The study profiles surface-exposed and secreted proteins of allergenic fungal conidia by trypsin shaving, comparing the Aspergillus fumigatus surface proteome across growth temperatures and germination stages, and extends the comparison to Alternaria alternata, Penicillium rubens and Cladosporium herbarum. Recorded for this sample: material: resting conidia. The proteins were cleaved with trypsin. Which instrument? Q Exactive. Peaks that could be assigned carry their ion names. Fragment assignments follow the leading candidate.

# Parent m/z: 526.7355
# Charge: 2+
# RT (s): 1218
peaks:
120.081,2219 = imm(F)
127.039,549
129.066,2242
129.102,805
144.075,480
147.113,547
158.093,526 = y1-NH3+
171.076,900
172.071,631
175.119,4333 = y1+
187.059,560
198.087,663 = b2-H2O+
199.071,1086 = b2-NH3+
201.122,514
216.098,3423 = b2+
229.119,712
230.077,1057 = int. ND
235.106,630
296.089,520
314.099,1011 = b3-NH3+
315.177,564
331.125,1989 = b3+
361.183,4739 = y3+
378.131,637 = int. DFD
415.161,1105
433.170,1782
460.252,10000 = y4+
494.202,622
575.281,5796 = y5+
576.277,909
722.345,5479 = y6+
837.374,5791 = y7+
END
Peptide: TNDFDVGER (99%)
Modified residues: none; Backbone bonds with an ion: 6 of 8; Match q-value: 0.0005; From protein: Asp-hemolysin (AFUA_3G00590, Q00050); Position in protein: 102-110; Order not shown by the fragments: T1-N2, G7-E8